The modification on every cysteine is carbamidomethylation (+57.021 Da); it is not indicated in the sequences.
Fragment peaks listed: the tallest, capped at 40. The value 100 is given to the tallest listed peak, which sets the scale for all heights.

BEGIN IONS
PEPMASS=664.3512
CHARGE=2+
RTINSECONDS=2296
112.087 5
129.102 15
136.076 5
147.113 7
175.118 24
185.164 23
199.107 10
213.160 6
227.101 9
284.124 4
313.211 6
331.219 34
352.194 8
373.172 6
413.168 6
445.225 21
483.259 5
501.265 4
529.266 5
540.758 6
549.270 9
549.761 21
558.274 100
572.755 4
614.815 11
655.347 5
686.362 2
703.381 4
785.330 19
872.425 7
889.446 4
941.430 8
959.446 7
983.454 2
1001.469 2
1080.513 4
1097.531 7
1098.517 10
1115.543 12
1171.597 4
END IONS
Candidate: VLPEGEGSIDRR (99%)
PTMs: none | Calculated monoisotopic mass: 1326.6892 Da | Cleavages seen: 6 of 11 | Stretches of unproven order: P3-E4, G5-E6, G7-D10
Peak labels:
y10^2+: 558.274
y2: 331.219
y1: 175.118
a2: 185.164
y10-NH3^2+: 549.761
y8^2+: 445.225
y10: 1115.543
y11^2+: 614.815
int(PE-CO): 199.107
y10-NH3: 1098.517
int(PE): 227.101
y10-H2O^2+: 549.270
y6^2+: 352.194
y8-NH3: 872.425
y10-H2O: 1097.531
int(PEGE): 413.168
b2: 213.160
int(GSID): 373.172
y2-H2O: 313.211
R-NH3 immonium: 112.087
parent-H2O^2+: 655.347
int(PEG): 284.124
y6: 703.381
y8: 889.446
y9-NH3: 1001.469
y6-NH3: 686.362

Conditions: Taxonomy: Mytilus edulis. Sample conditions: material: digestive gland mitochondria; extract: phosphoprotein enrichment; treatment: hypoxia-reoxygenation (10 min anoxia, 15 min reoxygenation). The proteins underwent trypsin digestion. The experiment used Q Exactive as its mass spectrometer.